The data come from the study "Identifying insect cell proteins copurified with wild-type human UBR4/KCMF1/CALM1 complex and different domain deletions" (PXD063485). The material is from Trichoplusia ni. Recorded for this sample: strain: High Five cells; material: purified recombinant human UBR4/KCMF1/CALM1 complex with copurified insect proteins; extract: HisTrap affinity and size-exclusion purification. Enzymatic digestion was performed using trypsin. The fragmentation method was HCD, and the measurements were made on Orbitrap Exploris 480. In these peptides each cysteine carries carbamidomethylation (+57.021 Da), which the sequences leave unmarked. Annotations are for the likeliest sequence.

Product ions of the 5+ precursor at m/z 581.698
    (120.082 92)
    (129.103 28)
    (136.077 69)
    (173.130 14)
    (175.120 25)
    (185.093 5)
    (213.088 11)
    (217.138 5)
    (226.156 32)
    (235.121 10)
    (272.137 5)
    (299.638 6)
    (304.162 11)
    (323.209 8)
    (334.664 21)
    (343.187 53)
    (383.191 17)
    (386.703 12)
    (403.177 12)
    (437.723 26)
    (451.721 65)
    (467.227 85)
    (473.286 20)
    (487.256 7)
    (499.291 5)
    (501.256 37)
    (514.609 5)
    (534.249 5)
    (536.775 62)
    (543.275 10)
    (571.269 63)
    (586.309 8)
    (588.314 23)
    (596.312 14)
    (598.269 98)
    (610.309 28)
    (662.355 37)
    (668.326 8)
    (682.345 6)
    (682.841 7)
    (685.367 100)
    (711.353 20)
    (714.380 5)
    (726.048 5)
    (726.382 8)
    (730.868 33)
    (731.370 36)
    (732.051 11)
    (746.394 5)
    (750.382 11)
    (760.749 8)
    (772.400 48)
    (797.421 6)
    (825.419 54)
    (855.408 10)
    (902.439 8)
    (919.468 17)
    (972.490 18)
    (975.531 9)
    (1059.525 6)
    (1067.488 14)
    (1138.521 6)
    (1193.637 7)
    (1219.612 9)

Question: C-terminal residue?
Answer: Arginine, R.

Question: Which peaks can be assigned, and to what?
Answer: 120.082 immonium F; 136.077 immonium Y; 175.120 y1; 185.093 int. PD-CO; 213.088 int. PD; 226.156 int. PK; 235.121 int. PH; 272.137 b2; 299.638 y4++; 304.162 y2; 323.209 int. PKP; 334.664 b6++; 383.191 b7++; 403.177 b3; 451.721 b8++; 467.227 y3; 501.256 b9++; 514.609 b14+++; 534.249 y9++; 536.775 b10++; 543.275 a5; 571.269 b5; 598.269 y4; 610.309 b11++; 668.326 b6; 682.345 y12++; 682.841 y12++ M+1; 711.353 y5; 730.868 y13++; 731.370 y13++ M+1; 732.051 b21+++; 746.394 y20+++; 855.408 y7; 902.439 b8; 1067.488 y9; 1138.521 y10; 1219.612 b11

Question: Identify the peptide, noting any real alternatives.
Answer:
- DRMPAPPHVAFPKPPKAPDGSLMYER (99%)

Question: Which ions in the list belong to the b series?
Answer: b2, b3, b5, b6, b7, b8, b9, b10, b11, b14 and b21.